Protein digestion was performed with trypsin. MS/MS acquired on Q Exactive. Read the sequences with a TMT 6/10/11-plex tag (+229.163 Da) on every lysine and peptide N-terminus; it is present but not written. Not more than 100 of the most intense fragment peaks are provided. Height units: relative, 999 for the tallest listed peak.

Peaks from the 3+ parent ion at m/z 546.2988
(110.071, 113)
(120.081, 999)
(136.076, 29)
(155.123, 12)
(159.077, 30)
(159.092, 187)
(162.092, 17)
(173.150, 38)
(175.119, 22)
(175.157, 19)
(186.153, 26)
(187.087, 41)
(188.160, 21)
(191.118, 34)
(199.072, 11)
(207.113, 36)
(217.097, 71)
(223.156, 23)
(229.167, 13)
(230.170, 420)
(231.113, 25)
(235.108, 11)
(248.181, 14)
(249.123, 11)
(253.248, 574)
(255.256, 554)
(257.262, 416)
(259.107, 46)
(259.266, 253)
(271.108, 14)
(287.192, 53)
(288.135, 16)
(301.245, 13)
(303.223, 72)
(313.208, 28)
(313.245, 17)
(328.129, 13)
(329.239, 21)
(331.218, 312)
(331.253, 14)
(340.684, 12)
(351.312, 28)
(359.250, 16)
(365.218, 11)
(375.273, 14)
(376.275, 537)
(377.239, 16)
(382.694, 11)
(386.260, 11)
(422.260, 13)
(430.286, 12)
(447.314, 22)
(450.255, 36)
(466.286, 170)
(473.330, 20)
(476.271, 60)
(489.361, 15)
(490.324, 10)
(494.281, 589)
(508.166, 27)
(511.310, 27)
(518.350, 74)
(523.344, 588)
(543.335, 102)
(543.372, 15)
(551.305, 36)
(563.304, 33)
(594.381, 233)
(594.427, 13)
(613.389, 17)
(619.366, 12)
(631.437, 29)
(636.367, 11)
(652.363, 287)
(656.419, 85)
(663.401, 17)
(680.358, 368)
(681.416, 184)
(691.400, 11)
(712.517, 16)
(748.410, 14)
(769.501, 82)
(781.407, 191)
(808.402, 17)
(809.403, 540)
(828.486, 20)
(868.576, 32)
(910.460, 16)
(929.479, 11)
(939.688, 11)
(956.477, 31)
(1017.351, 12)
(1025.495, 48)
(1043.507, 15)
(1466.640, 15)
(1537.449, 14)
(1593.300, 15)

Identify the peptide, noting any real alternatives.
1. TYWEFSAFK, 0.99

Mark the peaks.
- imm F, 120.081
- b(2), 494.281
- y(2), 523.344
- b(4), 809.403
- y(1), 376.275
- intact tag, 230.170
- b(3), 680.358
- b(1), 331.218
- a(3), 652.363
- y(3), 594.381
- a(4), 781.407
- imm W, 159.092
- y(4), 681.416
- a(2), 466.286
- a(1), 303.223
- internal FS-H2O, 217.097
- b(2)-H2O, 476.271
- b(6)-H2O, 1025.495
- internal FS-CO, 207.113
- y(7)-H2O(2+), 563.304
- b(5), 956.477
- internal SA, 159.077
- imm Y, 136.076
- y(5), 828.486
- y(4)-H2O, 663.401
- y(1)-NH3, 359.250
- b(6), 1043.507
- internal FS, 235.108